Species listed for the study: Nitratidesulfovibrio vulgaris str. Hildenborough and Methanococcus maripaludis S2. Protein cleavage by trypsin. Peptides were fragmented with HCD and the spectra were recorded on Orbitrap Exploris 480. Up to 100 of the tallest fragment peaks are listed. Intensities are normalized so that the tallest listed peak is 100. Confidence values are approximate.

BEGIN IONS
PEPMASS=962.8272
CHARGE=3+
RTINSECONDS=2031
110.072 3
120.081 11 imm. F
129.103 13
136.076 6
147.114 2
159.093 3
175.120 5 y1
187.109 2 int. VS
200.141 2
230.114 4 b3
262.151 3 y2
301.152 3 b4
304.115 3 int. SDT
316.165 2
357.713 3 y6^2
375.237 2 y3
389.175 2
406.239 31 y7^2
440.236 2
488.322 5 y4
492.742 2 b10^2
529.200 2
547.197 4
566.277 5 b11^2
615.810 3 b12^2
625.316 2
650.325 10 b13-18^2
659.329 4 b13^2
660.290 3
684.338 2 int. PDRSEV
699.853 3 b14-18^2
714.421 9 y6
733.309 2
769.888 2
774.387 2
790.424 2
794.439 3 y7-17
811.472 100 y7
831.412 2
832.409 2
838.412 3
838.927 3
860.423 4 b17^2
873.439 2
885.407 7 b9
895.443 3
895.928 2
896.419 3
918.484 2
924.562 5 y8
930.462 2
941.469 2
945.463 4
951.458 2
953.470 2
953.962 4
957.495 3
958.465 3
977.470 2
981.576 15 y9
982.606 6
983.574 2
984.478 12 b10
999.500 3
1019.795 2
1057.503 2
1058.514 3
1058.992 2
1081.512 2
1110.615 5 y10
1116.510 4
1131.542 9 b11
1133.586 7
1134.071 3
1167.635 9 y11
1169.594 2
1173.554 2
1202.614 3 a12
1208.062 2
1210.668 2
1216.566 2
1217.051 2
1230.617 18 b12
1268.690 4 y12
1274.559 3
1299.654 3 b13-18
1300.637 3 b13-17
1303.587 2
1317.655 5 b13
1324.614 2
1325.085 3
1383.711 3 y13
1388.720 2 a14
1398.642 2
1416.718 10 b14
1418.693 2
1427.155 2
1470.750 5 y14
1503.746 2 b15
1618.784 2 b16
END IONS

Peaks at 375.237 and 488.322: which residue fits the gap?
Peak-to-peak difference 113.085; matches leucine or isoleucine (L/I), residue mass 113.084.

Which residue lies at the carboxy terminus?
It is arginine (R).

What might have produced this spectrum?
  TGAAPDRSEVFVSVSDTGEGIPPELLSR, probability 0.99